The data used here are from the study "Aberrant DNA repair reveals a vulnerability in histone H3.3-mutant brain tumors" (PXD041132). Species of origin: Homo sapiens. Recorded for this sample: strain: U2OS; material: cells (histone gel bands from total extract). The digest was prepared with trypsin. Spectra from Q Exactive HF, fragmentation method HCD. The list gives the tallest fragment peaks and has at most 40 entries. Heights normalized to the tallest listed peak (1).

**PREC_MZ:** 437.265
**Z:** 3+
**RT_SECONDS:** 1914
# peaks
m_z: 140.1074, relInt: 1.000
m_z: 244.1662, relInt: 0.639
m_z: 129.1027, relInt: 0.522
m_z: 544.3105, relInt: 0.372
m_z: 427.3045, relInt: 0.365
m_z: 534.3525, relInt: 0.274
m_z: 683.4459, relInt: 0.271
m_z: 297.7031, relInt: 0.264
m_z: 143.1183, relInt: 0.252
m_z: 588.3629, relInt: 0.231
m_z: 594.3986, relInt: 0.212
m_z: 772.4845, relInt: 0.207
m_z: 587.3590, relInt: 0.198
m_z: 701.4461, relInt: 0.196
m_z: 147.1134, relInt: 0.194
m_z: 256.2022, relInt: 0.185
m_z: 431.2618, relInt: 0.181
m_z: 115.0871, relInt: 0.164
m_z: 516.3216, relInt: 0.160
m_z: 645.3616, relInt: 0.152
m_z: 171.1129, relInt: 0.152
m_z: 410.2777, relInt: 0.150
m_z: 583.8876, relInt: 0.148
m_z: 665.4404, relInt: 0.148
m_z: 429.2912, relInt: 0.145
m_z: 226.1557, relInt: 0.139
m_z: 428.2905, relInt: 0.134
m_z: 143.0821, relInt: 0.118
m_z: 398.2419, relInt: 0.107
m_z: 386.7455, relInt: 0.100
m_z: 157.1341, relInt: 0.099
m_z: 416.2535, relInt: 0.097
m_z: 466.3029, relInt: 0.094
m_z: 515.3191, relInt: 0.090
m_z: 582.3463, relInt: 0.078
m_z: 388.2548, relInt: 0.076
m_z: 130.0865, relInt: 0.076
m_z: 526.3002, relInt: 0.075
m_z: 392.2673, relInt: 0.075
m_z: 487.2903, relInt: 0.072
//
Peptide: K(+56.03)PKK(+56.03)ATGAATPK, 0.50; alternatively KPK(+56.03)K(+56.03)ATGAATPK, 0.35
Protein: Histone H1.4 (H1-4, P10412)
Location: 137-148
Precursor neutral mass: 1308.773 Da
Explained peaks, assuming the first:
mz,ion
244.17,y2
129.10,y1-H2O
544.31,y6
297.70,b4 2+
594.40,b4
147.11,y1
431.26,p-H2O 3+
645.36,y7
410.28,b3
665.44,b5
226.16,y2-H2O
398.24,y4-H2O
157.13,a1
416.25,y4
582.35,b11 2+
130.09,y1-NH3
526.30,y6-H2O
392.27,b3-H2O
487.29,y5